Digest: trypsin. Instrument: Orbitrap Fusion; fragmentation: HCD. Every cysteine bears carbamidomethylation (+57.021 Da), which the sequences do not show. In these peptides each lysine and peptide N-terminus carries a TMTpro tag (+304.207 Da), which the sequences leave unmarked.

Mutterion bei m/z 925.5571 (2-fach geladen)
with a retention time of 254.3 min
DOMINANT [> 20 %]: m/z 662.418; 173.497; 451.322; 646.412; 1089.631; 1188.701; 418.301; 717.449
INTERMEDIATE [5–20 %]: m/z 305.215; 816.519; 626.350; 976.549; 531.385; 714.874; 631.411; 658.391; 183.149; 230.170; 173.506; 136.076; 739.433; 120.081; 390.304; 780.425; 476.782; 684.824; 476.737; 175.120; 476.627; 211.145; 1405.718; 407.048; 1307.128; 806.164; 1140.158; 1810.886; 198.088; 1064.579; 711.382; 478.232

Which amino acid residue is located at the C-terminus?
It is lysine (K).

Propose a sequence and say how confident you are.
LLDAVCLVPNK
ID confidence: 0.99

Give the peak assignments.
451.322: y1 | 662.418: y3 | 418.301: b1 | 531.385: b2 | 646.412: b3 | 717.449: b4 | 816.519: b5 | 976.549: b6 | 1089.631: b7 | 1188.701: b8 | 390.304: a1 | 305.215: tag ion

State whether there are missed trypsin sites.
No missed cleavages.

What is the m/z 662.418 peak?
m/z 662.418 is assigned as y3, that is, the last 3 residues (PNK), charge 1+.

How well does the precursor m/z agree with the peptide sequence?
The error is +0.2 ppm relative to the theoretical m/z of 925.5569.

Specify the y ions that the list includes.
y1 and y3.